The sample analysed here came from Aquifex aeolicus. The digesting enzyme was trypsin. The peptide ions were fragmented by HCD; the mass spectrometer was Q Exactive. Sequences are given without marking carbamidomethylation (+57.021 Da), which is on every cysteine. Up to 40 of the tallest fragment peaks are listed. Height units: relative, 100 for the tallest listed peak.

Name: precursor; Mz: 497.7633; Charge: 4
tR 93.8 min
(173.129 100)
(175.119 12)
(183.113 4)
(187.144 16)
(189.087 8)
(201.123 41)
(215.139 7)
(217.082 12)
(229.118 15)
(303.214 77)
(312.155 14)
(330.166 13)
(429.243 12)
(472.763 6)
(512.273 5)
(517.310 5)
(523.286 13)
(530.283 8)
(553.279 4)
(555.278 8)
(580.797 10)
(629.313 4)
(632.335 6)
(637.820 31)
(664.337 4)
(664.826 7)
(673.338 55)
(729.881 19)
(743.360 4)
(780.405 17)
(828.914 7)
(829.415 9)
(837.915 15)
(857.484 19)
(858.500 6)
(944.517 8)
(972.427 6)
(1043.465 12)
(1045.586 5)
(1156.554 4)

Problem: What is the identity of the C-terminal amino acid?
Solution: The residue is arginine (R).

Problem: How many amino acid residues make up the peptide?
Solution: A total of 18 residues.

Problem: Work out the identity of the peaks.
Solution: 173.129 a2+; 175.119 y1+; 183.113 b2-H2O+; 187.144 int. TL-CO; 189.087 int. TS; 201.123 b2+; 215.139 int. TL; 217.082 int. DT; 229.118 int. ID; 303.214 y2+; 312.155 int. IDT-H2O; 330.166 int. IDT; 472.763 y8++; 512.273 b5-H2O+; 517.310 y4+; 523.286 y9++; 530.283 b5+; 555.278 int. PKDVD; 580.797 y10++; 629.313 y11-NH3++; 632.335 y5+; 637.820 y11++; 664.337 y12-H2O++; 664.826 y12-NH3++; 673.338 y12++; 729.881 y13++; 780.405 y14++; 828.914 y15-H2O++; 829.415 y15-H2O++ isotope; 837.915 y15++; 857.484 y7+; 944.517 y8+

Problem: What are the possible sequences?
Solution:
1) SLIDTLANDTSPKDVDKR | 99%

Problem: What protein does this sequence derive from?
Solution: DNA-directed RNA polymerase subunit beta (rpoB, O67762), residues 351 to 368.

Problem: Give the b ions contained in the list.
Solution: b2 and b5.